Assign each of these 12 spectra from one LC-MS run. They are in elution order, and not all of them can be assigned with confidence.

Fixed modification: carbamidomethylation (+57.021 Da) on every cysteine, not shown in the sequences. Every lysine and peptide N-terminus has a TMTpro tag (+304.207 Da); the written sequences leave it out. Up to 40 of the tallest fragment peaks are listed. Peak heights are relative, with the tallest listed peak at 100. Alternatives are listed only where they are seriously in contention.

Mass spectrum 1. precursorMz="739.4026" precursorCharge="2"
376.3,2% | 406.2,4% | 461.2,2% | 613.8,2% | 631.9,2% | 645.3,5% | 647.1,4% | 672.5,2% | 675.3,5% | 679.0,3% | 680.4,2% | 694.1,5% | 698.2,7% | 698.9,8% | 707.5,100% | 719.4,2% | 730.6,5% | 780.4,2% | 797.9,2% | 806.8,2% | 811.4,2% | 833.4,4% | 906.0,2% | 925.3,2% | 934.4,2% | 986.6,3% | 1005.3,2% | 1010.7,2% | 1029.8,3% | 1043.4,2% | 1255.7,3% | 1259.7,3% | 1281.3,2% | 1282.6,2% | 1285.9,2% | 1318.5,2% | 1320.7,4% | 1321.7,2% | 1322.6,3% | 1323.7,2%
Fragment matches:
* 698.2 = y3 +CSK
* 811.4 = y4 +L
* 406.2 = b1 +T
* 780.4 = b4 +M(ox)NL
* 730.6 = precursor-H2O++
Top candidate: TM(ox)NLCSK (90%)

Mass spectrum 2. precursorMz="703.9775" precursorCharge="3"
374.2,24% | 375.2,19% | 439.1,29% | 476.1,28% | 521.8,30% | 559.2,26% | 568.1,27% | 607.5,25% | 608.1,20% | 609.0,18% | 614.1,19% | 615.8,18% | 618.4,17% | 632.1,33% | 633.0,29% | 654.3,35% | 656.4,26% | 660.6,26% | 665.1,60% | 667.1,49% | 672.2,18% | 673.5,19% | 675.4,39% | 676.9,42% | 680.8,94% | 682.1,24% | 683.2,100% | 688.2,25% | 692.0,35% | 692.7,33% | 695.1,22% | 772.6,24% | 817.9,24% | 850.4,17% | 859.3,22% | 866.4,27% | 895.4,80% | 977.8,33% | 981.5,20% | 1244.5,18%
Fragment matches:
* 476.1 = y4
* 866.4 = y7 +ECT
* 981.5 = y8 +D
* 608.1 = y10++ +FS
* 665.1 = b4
* 895.4 = b6 +TE
* 521.8 = b7++ +F
* 1244.5 = b9 +SD
* 817.9 = b12++ +ECT
* 559.2 = y5-H2O
Top candidate: SSADTEFSDECTTAER (90%)

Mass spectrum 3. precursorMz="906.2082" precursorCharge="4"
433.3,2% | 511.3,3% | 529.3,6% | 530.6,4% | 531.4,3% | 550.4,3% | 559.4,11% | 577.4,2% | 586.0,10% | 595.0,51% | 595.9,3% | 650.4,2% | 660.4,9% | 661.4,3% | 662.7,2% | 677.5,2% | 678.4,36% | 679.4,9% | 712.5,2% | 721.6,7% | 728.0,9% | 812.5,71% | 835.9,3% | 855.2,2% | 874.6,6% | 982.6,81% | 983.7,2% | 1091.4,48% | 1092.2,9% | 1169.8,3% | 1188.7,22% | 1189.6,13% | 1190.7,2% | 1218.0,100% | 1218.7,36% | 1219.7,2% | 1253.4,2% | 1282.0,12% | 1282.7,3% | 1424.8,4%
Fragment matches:
* 530.6 = y4
* 1091.4 = y25++
* 728.0 = y25+++
* 1218.0 = y28++ +PGV
* 812.5 = y28+++
* 1253.4 = y29++ +A
* 835.9 = y29+++
* 1282.0 = y30++ +G
* 982.6 = y34+++
* 433.3 = b1 +Q
* 577.4 = b3 +SG
* 678.4 = b4 +T
* 1188.7 = b10
* 595.0 = b10++
* 660.4 = b4-H2O
* 559.4 = b3-H2O or b9++
* 679.4 = b4 isotope
* 1189.6 = b10 isotope
Top candidate: QSGTPPGMGAPGVPGAAGVGGAGGREPSTASGGGQLNR (60%)

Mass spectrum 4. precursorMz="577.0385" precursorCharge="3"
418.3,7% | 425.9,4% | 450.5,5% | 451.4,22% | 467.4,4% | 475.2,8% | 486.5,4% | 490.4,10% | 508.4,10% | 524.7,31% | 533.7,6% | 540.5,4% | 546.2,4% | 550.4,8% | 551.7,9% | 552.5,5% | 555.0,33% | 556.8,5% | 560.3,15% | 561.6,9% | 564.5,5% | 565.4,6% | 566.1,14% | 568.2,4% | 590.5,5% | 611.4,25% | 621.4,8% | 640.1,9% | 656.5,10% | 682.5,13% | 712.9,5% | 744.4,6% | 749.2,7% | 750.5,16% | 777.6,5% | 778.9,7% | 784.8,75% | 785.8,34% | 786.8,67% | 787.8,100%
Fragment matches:
* 451.4 = y1 +K
* 508.4 = y2 +G
* 621.4 = y3 +L
* 750.5 = y4 +E
* 656.5 = y6++ +KE
* 418.3 = b1 +L
* 425.9 = b2++ +K
* 555.0 = b4++ +EE
* 611.4 = b5++ +L
* 640.1 = b6++ +G
* 490.4 = y2-H2O or b3++
Top candidate: LKEELGK (65%); or IKEEAVK (25%); or LEKEAVK (5%)

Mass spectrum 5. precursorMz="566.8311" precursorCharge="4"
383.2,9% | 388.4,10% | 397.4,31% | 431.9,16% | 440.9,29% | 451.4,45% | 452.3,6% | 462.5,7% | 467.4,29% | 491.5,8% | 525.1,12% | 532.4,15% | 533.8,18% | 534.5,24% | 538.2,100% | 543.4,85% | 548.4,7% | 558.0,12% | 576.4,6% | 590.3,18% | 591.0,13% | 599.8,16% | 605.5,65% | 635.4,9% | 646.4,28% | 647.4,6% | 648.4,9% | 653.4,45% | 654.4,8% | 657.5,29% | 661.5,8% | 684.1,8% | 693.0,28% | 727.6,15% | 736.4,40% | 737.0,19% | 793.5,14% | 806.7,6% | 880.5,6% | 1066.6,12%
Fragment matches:
* 451.4 = y1 +K
* 538.2 = y2 +S
* 653.4 = y3 +D
* 543.4 = y4++ +K
* 657.5 = y6++ +DI
* 693.0 = y7++ +A
* 462.5 = y7+++
* 736.4 = y8++ +S
* 491.5 = y8+++
* 532.4 = b2 +IN
* 646.4 = b3 +N
* 793.5 = b4 +F
* 397.4 = b4++
* 880.5 = b5 +S
* 1066.6 = b7 +AD
* 533.8 = b7++
* 590.3 = b8++ +I
* 806.7 = b9++ +K
* 635.4 = y3-H2O
* 648.4 = y6-H2O++
* 684.1 = y7-H2O++
* 727.6 = y8-H2O++
* 467.4 = b6-H2O++
* 452.3 = y1 isotope
* 647.4 = b3 isotope
* 654.4 = y3 isotope
Top candidate: INNFSADIKDSK (99%)

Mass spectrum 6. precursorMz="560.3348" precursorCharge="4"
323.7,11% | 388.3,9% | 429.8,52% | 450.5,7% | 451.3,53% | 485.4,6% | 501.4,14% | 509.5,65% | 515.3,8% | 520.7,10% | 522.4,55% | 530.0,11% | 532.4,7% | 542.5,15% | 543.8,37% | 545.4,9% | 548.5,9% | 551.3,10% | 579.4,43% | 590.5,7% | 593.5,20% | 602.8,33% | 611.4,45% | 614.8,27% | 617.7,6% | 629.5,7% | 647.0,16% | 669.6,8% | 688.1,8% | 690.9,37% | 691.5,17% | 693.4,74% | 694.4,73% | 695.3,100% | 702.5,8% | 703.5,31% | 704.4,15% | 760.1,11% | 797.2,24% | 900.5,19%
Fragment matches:
* 451.3 = y1 +K
* 509.5 = y6++
* 617.7 = y8++ +TD
* 690.9 = y9++ +F
* 797.2 = y11++ +PD
* 323.7 = b3++ +GQR
* 429.8 = b5++ +PD
* 611.4 = b8++ +FTD
* 647.0 = b9++ +A
* 703.5 = b10++ +I
* 760.1 = b11++ +I
* 590.5 = y2-NH3
* 702.5 = y3-H2O
* 629.5 = b3-NH3
Top candidate: GQRPDFTDAIILRK (99%)

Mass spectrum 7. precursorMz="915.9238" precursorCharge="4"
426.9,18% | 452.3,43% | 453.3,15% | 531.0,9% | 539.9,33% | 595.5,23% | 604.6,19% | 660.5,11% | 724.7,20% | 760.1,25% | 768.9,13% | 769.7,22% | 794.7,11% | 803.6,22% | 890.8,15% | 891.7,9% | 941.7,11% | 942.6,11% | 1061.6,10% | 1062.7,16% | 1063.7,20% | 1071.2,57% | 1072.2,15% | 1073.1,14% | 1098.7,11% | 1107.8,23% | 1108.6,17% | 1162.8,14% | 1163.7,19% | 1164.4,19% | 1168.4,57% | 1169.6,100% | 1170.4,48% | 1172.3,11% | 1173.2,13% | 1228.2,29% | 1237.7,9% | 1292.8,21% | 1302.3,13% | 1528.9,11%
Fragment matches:
* 452.3 = y4
* 426.9 = y7++ +ERD
* 539.9 = y9++ +PE
* 604.6 = y10++ +E
* 768.9 = y13++ +SIE
* 890.8 = y15++ +NE
* 1107.8 = y19++
* 1172.3 = y20++ +E
* 531.0 = b6++
* 595.5 = b7++ +E
* 724.7 = b9++ +EE
* 760.1 = b10++ +A
* 803.6 = b11++ +S
* 941.7 = b13++ +FE
* 453.3 = y4 isotope
Top candidate: VIREEEEEEASFENESIEEPEERDGYGR (90%)

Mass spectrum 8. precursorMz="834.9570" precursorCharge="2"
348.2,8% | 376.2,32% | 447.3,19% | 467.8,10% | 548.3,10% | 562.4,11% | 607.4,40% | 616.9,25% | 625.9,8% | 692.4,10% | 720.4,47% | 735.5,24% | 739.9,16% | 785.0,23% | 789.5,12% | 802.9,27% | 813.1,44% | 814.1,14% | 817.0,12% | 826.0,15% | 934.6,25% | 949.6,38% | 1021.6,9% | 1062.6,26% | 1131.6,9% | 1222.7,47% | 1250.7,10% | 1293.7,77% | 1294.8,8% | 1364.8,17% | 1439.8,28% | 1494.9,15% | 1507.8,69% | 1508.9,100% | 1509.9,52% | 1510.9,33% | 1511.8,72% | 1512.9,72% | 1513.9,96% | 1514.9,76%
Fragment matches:
* 735.5 = y6
* 949.6 = y8 +LT
* 1062.6 = y9 +I
* 1222.7 = y10 +C
* 1293.7 = y11 +A
* 376.2 = b1 +A
* 447.3 = b2 +A
* 607.4 = b3 +C
* 720.4 = b4 +I
* 934.6 = b6 +LT
* 1021.6 = b7 +S
* 1250.7 = b9 +QT
* 1494.9 = b11 +LM
* 1131.6 = b8-H2O
* 348.2 = a1
* 692.4 = a4
* 826.0 = precursor-H2O++
* 1294.8 = y11 isotope
Top candidate: AACILTSQTLMR (99%)

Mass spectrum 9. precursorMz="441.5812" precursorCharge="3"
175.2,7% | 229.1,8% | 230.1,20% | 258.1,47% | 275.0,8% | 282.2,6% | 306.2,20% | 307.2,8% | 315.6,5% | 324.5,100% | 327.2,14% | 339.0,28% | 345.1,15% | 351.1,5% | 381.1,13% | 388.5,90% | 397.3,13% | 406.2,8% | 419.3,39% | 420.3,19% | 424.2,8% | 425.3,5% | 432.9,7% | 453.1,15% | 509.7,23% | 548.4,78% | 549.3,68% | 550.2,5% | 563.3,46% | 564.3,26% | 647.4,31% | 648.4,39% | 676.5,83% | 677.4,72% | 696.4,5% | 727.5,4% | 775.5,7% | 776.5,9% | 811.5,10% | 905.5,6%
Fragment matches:
* 175.2 = y1 +R
* 306.2 = y2 +M
* 419.3 = y3 +L
* 548.4 = y4 +E
* 275.0 = y4++
* 647.4 = y5 +V
* 324.5 = y5++
* 381.1 = y6++ +I
* 563.3 = b2 +EE
* 282.2 = b2++
* 676.5 = b3 +I
* 339.0 = b3++
* 775.5 = b4 +V
* 388.5 = b4++
* 453.1 = b5++ +E
* 509.7 = b6++ +L
* 406.2 = a1
* 648.4 = a3
Top candidate: EEIVELMR (99%)

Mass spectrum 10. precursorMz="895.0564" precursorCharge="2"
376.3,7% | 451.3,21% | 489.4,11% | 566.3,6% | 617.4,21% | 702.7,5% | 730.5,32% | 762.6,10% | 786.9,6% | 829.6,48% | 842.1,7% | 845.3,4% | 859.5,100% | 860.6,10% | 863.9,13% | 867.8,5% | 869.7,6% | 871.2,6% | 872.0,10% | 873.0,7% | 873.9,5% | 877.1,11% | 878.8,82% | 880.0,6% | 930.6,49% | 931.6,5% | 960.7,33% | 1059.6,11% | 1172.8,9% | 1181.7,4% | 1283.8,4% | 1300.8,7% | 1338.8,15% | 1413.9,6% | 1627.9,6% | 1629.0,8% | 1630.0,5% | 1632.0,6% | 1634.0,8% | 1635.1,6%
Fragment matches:
* 451.3 = y1 +K
* 566.3 = y2 +D
* 762.6 = y4 +PV
* 859.5 = y5 +P
* 960.7 = y6 +T
* 1059.6 = y7 +V
* 1172.8 = y8 +I
* 1300.8 = y9 +Q
* 1413.9 = y10 +I
* 376.3 = b1 +A
* 489.4 = b2 +I
* 617.4 = b3 +Q
* 730.5 = b4 +I
* 829.6 = b5 +V
* 930.6 = b6 +T
* 1338.8 = b10
* 1283.8 = y9-NH3
* 860.6 = y5 isotope
* 931.6 = b6 isotope
Top candidate: AIQIVTPPVDK (99%)

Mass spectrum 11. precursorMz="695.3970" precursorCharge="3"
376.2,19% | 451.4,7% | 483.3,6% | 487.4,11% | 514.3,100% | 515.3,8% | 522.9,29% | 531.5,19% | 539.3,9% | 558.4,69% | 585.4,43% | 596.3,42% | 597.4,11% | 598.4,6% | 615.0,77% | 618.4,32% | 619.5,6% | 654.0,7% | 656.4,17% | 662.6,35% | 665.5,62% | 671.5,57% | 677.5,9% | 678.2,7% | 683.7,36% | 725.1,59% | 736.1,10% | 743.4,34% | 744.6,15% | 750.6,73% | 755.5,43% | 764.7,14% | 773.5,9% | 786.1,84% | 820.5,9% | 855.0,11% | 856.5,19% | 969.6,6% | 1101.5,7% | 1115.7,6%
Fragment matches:
* 514.3 = y5
* 585.4 = y6 +A
* 755.5 = y8 +GI
* 856.5 = y9 +T
* 969.6 = y10 +I
* 487.4 = b6++
* 522.9 = b7++ +A
* 1115.7 = b8 +A
* 615.0 = b9++ +I
* 665.5 = b10++ +T
* 750.6 = b12++ +GI
* 786.1 = b13++ +A
* 656.4 = b10-H2O++
* 515.3 = y5 isotope
Top candidate: ELQGQIAAITGIAPGGQR (90%)

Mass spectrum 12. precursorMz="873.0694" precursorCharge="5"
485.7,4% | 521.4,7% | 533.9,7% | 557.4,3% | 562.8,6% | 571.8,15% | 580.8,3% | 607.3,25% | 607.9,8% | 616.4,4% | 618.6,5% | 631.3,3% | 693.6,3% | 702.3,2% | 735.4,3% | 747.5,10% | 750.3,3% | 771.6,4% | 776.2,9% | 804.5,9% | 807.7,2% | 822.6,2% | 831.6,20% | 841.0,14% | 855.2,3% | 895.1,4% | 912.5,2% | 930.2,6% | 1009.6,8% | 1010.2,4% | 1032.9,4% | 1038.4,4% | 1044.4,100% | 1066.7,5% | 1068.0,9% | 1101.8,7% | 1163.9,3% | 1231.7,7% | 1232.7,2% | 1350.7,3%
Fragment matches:
* 631.3 = y5
* 702.3 = y6 +A
* 912.5 = y8 +PL
* 1066.7 = y10 +PG
* 533.9 = y10++
* 831.6 = y16++
* 1009.6 = y19++ +PQM
* 1044.4 = y28+++
* 1068.0 = y29+++ +A
* 618.6 = b3 +VTL
* 747.5 = b4 +E
* 804.5 = b5 +G
* 1231.7 = b10
* 1350.7 = b22++
* 1232.7 = b10 isotope
Top candidate: VTLEGPSATAPASSPGLAKPQMPPGPCSPGPLAQLQSR (90%)

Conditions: The sample analysed here came from Homo sapiens. HEK293T lysate mixed with EGTA, CaCl2, MgCl2 or both, heated 42-62 °C, soluble fraction collected; reduced, alkylated, SP3 cleanup, LysC/trypsin digestion, TMTpro labelling, fractionation; Orbitrap Eclipse LC-MS/MS. Sample details: strain: HEK293T; material: cell lysate, soluble fraction after heating; treatment: thermal gradient 42-62 °C (PISA); fraction: 2. For digestion, trypsin was used. Mass spectrometer: Orbitrap Eclipse. Fragmentation method: CID. The fragment scans are low resolution (about ±0.5 m/z).